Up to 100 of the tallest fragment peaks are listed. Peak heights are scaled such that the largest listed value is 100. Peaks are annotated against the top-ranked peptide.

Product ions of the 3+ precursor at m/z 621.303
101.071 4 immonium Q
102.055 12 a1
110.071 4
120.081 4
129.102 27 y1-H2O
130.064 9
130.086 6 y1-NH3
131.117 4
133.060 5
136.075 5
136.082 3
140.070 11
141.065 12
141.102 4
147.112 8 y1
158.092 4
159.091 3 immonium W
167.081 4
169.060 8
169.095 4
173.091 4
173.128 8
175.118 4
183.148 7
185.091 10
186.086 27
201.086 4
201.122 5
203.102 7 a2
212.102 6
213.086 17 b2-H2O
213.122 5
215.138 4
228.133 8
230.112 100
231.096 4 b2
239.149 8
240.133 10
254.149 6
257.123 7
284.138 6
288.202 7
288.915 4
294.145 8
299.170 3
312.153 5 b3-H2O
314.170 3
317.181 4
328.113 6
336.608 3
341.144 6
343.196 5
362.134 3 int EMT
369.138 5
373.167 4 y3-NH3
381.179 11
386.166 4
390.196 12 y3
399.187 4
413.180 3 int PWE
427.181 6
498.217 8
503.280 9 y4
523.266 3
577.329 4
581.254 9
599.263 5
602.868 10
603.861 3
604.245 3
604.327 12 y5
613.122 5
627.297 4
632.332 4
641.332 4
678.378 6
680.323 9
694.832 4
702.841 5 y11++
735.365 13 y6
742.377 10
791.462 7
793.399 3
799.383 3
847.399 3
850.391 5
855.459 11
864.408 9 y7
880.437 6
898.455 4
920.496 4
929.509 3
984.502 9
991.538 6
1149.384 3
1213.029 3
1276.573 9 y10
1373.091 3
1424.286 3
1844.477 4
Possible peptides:
* ETVQKPWEEMTLNEK (firm)
Modified residues: none
Molecular formula: C81H128N20O28S
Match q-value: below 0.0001
Probable co-eluting peptide: ANAELTFLSM(ox)K/2 at m/z 620.82, with b2 at 186.086 | b3 at 257.123 | y2 at 294.145 | y3 at 381.179 | b4 at 386.166 | y5 at 641.332 | y6 at 742.377 | y7 at 855.459 | y8 at 984.502

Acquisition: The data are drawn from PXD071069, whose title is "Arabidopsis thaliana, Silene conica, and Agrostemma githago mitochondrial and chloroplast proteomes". Conditions of this sample: organism: Arabidopsis thaliana; strain: Col-0; material: purified chloroplasts from rosette leaves; time: about 9 weeks after sowing; medium: potting mix, short day (10 h light); extract: PreOmics iST lysis, S-trap tryptic digest. Proteins were cut into peptides with trypsin. Note that the data were acquired on Q Exactive HF with HCD fragmentation.